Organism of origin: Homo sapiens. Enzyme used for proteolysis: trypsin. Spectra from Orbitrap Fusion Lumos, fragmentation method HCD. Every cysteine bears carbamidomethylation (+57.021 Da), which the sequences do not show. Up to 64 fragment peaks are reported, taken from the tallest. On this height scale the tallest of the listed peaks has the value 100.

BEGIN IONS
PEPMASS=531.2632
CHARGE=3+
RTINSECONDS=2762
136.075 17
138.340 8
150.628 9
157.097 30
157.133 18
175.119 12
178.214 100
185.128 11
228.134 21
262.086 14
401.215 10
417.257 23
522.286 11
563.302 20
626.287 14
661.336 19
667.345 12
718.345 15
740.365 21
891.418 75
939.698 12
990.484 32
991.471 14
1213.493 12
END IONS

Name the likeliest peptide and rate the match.
GVAINM(+15.99)VTEEDK(+114.04)R
Probability correct: 99%

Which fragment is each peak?
891.42 = y6, 990.48 = y7, 157.10 = b2, 417.26 = y2, 228.13 = b3, 157.13 = int(AI-28), 718.35 = y11(2+), 262.09 = int(NM(+15.99)), 626.29 = y9(2+), 175.12 = y1, 185.13 = int(AI)

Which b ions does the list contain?
b2 and b3.